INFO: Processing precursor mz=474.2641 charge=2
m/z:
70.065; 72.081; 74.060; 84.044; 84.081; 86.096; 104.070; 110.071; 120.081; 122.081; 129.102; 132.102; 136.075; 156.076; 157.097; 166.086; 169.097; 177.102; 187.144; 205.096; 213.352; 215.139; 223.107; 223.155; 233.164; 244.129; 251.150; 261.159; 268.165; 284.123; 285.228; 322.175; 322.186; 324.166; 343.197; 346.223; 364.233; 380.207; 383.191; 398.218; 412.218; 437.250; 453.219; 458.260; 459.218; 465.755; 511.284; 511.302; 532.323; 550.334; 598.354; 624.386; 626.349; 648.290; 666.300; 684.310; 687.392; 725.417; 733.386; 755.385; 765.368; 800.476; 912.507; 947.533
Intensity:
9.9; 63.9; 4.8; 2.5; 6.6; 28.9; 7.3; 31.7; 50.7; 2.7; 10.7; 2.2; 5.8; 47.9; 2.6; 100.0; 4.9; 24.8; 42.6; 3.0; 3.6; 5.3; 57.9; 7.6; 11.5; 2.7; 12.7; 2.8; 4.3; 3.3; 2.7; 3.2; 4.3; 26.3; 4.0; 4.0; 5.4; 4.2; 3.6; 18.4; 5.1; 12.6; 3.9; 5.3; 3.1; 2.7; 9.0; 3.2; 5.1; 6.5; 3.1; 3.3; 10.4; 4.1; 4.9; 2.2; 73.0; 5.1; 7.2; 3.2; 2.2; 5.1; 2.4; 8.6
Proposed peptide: TIKDPAVGF (very strong)
PTMs: none; Precursor error: +1.3 ppm; Matched intensity: 53%; Backbone bonds with an ion: 5 of 8; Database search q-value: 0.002; From protein: Lysosomal acid glucosylceramidase (GBA1, P04062); Protein's organism: Homo sapiens; Observed mass: 946.514 Da; Residues the ladder does not order: T1-I2, K3-D4, P5-A6
Peak assignments: 166.086 [y1]; 223.107 [y2]; 322.175 [y3]; 733.386 [y7]; 215.139 [b2]; 458.260 [b4]; 626.349 [b6]; 725.417 [b7]; 205.096 [y2-H2O]; 74.060 [a1]; 187.144 [a2]; 598.354 [a6]; 129.102 [internal VG-CO]; 157.097 [internal VG]; 169.097 [internal PA]; 244.129 [internal KD]; 268.165 [internal PAV]; 284.123 [internal DPA]; 383.191 [internal DPAV]; 412.218 [internal KDPA]; 70.065 [Imm-P]; 72.081 [Imm-V]; 84.081 [Imm-K-NH3]; 86.096 [Imm-L/I]; 120.081 [Imm-F]

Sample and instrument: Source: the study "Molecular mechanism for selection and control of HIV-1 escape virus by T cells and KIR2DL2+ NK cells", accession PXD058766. The study covers Homo sapiens and Human immunodeficiency virus 1. Enzyme: none (no digestion step). Spectra were acquired on Q Exactive HF.